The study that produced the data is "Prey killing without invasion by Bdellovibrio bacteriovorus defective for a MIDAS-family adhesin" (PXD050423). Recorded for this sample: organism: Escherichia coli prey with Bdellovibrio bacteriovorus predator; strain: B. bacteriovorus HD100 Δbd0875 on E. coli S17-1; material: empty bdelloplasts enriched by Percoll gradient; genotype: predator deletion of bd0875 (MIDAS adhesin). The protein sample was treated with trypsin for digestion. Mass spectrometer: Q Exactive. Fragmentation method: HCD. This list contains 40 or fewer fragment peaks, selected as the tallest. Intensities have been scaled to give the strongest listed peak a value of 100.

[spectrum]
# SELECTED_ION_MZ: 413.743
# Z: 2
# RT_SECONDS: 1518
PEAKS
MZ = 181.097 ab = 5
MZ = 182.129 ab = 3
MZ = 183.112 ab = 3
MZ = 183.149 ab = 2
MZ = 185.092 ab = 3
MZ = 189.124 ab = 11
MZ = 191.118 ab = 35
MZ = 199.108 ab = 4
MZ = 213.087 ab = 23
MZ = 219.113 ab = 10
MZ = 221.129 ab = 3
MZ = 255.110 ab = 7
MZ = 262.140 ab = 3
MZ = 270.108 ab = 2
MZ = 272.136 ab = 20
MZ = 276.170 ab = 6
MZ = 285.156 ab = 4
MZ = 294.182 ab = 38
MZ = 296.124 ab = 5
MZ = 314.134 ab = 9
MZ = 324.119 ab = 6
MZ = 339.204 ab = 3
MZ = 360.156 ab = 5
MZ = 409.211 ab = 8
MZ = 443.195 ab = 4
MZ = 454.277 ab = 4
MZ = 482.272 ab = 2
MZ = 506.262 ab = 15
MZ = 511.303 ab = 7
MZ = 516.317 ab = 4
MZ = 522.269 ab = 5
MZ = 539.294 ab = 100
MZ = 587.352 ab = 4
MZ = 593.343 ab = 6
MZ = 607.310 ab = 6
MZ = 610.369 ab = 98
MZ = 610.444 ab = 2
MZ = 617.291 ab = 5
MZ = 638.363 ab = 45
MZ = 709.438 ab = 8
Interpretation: RDPLGVVA
Confidence: 95%
Modified residues: none | Chemical formula: C36H63N11O11 | Bonds covered: 4 of 7 | Measured neutral mass: 825.471 Da | Termini: one end was not made by the enzyme | Order not fixed by the main ion series: R1-D2, P3-L4, V7-A8
Ion assignments: 189.124 (y2) | 272.136 (b2) | 482.272 (b4) | 539.294 (b5) | 638.363 (b6) | 255.110 (b2-NH3) | 522.269 (b5-NH3) | 454.277 (a4) | 511.303 (a5) | 610.369 (a6)